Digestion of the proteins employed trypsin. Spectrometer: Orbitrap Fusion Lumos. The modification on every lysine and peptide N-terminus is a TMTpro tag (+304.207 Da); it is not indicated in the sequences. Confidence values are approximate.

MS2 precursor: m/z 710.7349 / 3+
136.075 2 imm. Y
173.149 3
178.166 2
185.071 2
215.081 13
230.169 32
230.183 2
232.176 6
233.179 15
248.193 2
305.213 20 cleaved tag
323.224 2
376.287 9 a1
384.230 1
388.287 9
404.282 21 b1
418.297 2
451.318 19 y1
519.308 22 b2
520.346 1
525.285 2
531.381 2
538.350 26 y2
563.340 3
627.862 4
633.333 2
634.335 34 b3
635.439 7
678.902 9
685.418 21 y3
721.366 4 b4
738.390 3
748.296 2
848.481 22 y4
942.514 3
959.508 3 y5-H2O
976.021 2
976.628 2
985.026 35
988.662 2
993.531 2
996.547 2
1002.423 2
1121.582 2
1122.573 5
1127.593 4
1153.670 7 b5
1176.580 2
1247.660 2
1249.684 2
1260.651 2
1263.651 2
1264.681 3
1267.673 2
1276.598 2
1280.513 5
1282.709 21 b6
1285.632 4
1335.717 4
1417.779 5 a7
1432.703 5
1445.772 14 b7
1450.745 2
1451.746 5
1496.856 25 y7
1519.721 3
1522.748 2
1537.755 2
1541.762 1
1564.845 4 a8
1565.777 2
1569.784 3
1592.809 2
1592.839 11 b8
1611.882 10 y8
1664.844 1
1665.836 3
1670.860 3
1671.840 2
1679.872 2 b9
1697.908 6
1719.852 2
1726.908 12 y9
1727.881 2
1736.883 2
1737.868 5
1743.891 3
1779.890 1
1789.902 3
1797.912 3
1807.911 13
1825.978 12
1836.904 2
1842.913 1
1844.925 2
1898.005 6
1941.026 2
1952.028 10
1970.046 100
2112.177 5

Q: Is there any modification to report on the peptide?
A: No modifications to list.

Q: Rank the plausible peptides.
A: VDDSKEYFSK - 0.99

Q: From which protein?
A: Peroxiredoxin-2 (Prdx2, Q61171), residues 187 to 196.